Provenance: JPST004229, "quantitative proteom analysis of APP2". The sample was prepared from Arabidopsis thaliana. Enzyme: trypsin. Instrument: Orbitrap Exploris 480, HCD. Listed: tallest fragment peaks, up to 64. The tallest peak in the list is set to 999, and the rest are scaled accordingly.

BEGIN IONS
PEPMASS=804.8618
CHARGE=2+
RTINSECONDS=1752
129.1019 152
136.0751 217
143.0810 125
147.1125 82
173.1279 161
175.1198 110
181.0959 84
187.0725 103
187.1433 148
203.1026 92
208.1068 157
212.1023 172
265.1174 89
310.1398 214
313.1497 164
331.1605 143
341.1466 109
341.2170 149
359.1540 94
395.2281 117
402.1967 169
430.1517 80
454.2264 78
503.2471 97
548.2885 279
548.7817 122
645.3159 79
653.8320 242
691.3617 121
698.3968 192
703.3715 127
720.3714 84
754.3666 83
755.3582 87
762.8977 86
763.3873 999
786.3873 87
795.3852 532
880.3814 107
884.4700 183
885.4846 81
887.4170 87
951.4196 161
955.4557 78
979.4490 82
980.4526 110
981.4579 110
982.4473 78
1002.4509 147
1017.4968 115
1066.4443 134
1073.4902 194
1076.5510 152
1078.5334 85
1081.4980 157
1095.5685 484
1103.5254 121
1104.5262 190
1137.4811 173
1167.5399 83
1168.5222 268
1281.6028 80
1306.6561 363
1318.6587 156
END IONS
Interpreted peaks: 175.12 y(1) | 880.38 y(7) | 951.42 y(8) | 1066.44 y(9) | 1137.48 y(10) | 143.08 b(2) | 359.15 b(4) | 887.42 y(8)-CH4SO | 1002.45 y(9)-CH4SO | 1073.49 y(10)-CH4SO | 341.15 b(4)-H2O | 454.23 b(5)-H2O | 331.16 a(4)
Peptide candidates:
  AAESIADASINEDM(ox)R (strong)
Modified residues: oxidation on M14
Theoretical neutral mass: 1607.7097 Da
Error: -0.4 ppm
Intensity explained: 16%
Measured neutral mass: 1607.709 Da
Residues the ladder does not order: E3-S4, S9-M14